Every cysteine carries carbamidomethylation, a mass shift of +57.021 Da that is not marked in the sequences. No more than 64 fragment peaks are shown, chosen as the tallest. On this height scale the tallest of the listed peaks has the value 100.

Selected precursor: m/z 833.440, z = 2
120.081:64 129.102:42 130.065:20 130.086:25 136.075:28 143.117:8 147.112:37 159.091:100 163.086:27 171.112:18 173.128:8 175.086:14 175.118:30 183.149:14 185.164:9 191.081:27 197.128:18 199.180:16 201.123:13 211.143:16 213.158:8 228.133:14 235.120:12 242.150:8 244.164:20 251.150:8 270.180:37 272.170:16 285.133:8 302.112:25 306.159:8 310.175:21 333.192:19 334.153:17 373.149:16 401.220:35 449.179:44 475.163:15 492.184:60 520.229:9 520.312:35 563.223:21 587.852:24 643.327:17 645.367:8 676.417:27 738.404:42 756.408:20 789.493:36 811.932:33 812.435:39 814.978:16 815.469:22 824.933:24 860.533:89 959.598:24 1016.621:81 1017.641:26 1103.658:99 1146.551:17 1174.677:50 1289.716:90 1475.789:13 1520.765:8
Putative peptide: (carb)-FWDASGVALRPLYK, 99%
Elemental formula: C79H116N20O20
Explained intensity: 68%
Bond coverage: 12 of 13
Source protein: Lethal(2) giant larvae protein homolog 1 (LLGL1, Q15334)
Protein positions: 459-472
Stretches of unproven order: P11-L12
Assigned peaks: 120.081 [immonium F] | 129.102 [y1-H2O] | 130.086 [y1-NH3] | 136.075 [immonium Y] | 143.117 [int(VA-CO)] | 147.112 [y1] | 159.091 [immonium W] | 163.086 [a1] | 171.112 [int(VA)] | 183.149 [int(PL-CO)] | 191.081 [b1] | 211.143 [int(PL)] | 228.133 [int(GVA)] | 302.112 [int(WD)] | 310.175 [y2] | 373.149 [int(WDA)] | 492.184 [b3] | 520.312 [y4] | 563.223 [b4] | 587.852 [y11++] | 645.367 [y12++] | 676.417 [y5] | 738.404 [y13++] | 789.493 [y6] | 824.933 [precursor-NH3++] | 860.533 [y7] | 959.598 [y8] | 1016.621 [y9] | 1103.658 [y10] | 1146.551 [b10] | 1174.677 [y11] | 1289.716 [y12] | 1475.789 [y13]

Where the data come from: Derived from Homo sapiens. Recorded for this sample: run type: fraction series; strain: HEK293; material: cells; dose: 1 mg peptide; fraction: 04. The peptides result from digestion with trypsin. Ions fragmented via HCD.